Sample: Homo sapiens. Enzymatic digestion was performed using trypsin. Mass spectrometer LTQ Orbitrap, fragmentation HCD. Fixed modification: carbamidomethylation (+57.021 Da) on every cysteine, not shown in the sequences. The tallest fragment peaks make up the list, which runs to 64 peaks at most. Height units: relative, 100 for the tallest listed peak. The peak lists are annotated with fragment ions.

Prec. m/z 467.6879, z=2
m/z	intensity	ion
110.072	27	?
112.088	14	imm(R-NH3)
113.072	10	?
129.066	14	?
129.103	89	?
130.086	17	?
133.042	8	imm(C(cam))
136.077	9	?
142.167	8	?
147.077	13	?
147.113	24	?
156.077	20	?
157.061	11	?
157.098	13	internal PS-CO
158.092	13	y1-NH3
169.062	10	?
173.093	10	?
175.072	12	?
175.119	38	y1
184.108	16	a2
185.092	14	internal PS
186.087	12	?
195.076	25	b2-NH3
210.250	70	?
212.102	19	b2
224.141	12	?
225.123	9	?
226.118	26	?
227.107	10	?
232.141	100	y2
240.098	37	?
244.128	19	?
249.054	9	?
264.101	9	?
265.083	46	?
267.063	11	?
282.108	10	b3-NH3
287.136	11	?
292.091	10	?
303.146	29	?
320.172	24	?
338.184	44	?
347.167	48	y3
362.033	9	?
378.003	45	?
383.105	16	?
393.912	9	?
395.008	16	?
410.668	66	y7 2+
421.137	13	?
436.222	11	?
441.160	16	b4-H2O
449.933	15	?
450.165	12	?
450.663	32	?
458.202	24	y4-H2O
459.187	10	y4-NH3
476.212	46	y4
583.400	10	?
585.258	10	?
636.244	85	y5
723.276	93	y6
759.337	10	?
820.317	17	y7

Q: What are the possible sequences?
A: NPSCEDGR
Probability correct: 99%

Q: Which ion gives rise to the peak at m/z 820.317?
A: The ion y7 gives the peak at m/z 820.317; it corresponds to the last 7 residues (PSCEDGR), charge 1+.